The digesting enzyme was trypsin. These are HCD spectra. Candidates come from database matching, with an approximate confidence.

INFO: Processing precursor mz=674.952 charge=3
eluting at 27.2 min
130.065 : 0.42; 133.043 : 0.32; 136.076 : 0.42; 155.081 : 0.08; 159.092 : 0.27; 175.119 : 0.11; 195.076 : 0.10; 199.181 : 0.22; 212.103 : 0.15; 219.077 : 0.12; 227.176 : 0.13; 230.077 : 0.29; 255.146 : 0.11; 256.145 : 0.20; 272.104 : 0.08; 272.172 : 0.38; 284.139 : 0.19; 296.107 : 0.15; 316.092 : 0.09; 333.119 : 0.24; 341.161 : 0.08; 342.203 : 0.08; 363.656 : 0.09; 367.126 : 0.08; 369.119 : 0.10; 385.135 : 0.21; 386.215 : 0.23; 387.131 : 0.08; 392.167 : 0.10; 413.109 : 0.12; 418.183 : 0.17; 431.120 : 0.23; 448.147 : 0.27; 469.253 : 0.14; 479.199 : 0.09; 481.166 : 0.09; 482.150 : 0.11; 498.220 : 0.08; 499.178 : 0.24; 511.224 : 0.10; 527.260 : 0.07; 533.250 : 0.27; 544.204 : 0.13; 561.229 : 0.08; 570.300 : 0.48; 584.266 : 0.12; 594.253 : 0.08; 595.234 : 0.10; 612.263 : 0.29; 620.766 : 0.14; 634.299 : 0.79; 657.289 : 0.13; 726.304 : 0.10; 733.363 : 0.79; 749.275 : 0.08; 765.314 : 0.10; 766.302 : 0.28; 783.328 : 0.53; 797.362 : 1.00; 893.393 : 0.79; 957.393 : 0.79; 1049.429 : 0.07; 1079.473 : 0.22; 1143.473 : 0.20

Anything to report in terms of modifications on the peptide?
Yes, report carbamidomethylation on C11 and oxidation on M14.

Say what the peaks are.
ion	m/z
y_1	175.119
y_2	272.172
y_3	386.215
y_4	533.250
y_5	634.299
y_6	797.362
y_7	957.393
y_7(2+)	479.199
y_8	1143.473
y_9(2+)	620.766
b_2	212.103
b_5	499.178
b_6	612.263
b_7	726.304
b_8	783.328
y_2-NH3	255.146
y_4-CH4SO	469.253
y_5-CH4SO	570.300
y_6-CH4SO	733.363
y_7-CH4SO	893.393
y_8-CH4SO	1079.473
b_2-NH3	195.076
b_4-NH3	367.126
b_5-H2O	481.166
b_5-NH3	482.150
b_6-H2O	594.253
b_6-NH3	595.234
b_8-H2O	765.314
b_8-NH3	766.302
b_10-NH3	1049.429
a_6	584.266
GP internal	155.081
PW-CO internal	256.145
PW internal	284.139
GPW internal	341.161
PDGD internal	385.135
PDGDI internal	498.220
C(cam) immonium	133.043
Y immonium	136.076
W immonium	159.092

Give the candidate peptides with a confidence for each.
NPDGDINGPWC(cam)YTM(ox)NPR
Posterior probability: 99%

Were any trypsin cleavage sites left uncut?
Missed cleavages: none.

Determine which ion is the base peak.
The ion y_6 accounts for m/z 797.362: the last 6 residues (YTMNPR), charge 1+.

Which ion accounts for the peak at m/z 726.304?
For m/z 726.304, the assignment is b_7: the first 7 residues (NPDGDIN), charge 1+.

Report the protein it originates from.
Apolipoprotein(a) (LPA, P08519), residues 1772 to 1788.